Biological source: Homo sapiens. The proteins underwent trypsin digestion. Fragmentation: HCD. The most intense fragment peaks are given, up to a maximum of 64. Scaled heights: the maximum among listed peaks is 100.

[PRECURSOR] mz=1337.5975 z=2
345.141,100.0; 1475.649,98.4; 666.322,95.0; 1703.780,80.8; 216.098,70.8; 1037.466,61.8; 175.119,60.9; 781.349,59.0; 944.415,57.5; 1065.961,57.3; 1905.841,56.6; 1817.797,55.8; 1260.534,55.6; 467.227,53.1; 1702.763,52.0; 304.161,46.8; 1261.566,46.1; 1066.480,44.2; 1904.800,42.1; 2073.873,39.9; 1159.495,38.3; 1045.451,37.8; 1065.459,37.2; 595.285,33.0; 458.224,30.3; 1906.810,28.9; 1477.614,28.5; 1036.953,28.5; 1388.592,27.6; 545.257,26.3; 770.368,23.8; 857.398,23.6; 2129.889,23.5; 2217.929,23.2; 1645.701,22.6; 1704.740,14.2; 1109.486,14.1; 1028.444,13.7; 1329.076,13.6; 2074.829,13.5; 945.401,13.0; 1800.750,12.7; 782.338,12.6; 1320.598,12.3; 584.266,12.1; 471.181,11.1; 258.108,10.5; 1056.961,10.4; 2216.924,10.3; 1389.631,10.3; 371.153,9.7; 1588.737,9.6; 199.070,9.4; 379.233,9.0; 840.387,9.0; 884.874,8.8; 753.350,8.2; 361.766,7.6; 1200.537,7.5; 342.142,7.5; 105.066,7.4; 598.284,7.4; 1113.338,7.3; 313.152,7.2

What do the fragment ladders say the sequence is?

The neutral mass of the precursor (m/z 1337.5975, 2+) is 2673.180 Da.

y ions read from the C-terminal end; the starting point is water plus a proton (19.018):
y1 175.119: +156.101 = R
y2 304.161: +129.042 = E
y3 467.227: +163.066 = Y
y4 595.285: +128.058 = Q
y5 666.322: +71.037 = A
y6 781.349: +115.027 = D
y7 944.415: +163.066 = Y
y8 1045.451: +101.036 = T
y9 1159.495: +114.044 = N
y10 1260.534: +101.039 = T
y11 1388.592: +128.058 = Q
y(n) 1702.763: +314.171 = perhaps K + W (order unknown)
y(n) 1817.797: +115.034 = a mass that would fit D
Remaining mass between the last y ion and MH+: 856.39 = an unresolved gap

Here is the b series, read from the N-terminus and starting from a proton (1.007):
b2 216.098: +215.091 = perhaps N + T, or Q + S (order unknown)
b3 345.141: +129.043 = E
b4 458.224: +113.083 = L/I
b5 545.257: +87.033 = S
b(n) 770.368: +225.111 = perhaps P + Q (order unknown)
b(n) 857.398: +87.030 = S

That gives <gap 215.091>ELS<gap 225.111>S<gap 115.034><gap 314.171>QTNTYDAQYER; these steps do not settle the rest. L = Leu or Ile.

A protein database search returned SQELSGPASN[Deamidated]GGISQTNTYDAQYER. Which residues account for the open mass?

215.091 Da is SQ, whose residues add up to 215.091.
225.111 Da is GPA, whose residues add up to 225.111.
115.034 Da is N[Deamidated], whose residues add up to 115.027.
314.171 Da is GGIS, whose residues add up to 314.159.
Total: 2673.179 Da calculated, 2673.180 Da from the precursor.

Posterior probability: 0.99
Matched peaks: 175.119 -> y1, 304.161 -> y2, 467.227 -> y3, 595.285 -> y4, 666.322 -> y5, 781.349 -> y6, 944.415 -> y7, 1045.451 -> y8, 1159.495 -> y9, 1260.534 -> y10, 1388.592 -> y11, 1475.649 -> y12, 1588.737 -> y13, 1702.763 -> y15, 1817.797 -> y16, 1904.800 -> y17, 1036.953 -> y19^2, 1065.459 -> y20^2, 216.098 -> b2, 345.141 -> b3, 458.224 -> b4, 545.257 -> b5, 770.368 -> b8, 857.398 -> b9, 1028.444 -> y8-NH3, 1800.750 -> y16-NH3, 1056.961 -> y20-NH3^2, 199.070 -> b2-NH3, 584.266 -> b6-H2O, 753.350 -> b8-NH3, 840.387 -> b9-NH3, 1329.076 -> precursor-NH3^2, 258.108 -> int(QE), 313.152 -> int(SGPA), 371.153 -> int(PASN[Deamidated]), 1065.961 -> y20^2 13C, 1703.780 -> y15 13C